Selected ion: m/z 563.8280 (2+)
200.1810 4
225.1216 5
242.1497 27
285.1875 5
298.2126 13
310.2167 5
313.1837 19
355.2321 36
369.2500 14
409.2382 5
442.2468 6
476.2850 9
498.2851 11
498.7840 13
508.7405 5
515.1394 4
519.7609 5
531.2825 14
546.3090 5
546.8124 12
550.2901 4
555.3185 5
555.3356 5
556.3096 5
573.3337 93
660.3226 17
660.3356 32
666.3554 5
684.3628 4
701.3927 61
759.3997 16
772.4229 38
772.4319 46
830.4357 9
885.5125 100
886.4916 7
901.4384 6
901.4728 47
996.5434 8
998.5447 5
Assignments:
b2-NH3: 225.1216
b2: 242.1497
internal QLA: 313.1837
b3: 355.2321
y4: 476.2850
y9-H2O(2+): 498.2851
y9-H2O(2+) isotope: 498.7840
precursor-NH3(2+): 555.3185
y5-NH3: 556.3096
y5: 573.3337
y6-NH3: 684.3628
y6: 701.3927
y7: 772.4319
y8: 885.5125
y9-NH3: 996.5434
Proposed peptides:
* LQLAQPTVTR (prob. 90%)
Molecular formula: C49H87N15O15
Calculated mass: 1125.6506 Da
Share of listed intensity explained: 60%
Backbone bonds with an ion: 5 of 9
Taxon: Caulobacter vibrioides
Measured neutral mass: 1125.641 Da
Residues whose order the peaks leave open: L1-Q2, T7-R10
Likely interfering peptide: LLAAVETSAPR [z=2] - b3 298.2126, b4 369.2500, y7 759.3997, y8 830.4357, y9 901.4728

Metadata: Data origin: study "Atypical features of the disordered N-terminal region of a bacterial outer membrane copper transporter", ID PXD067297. Source species: Caulobacter vibrioides NA1000. Recorded for this sample: strain: NA1000; medium: PYE. The protein sample was treated with trypsin for digestion. Instrument = timsTOF Pro.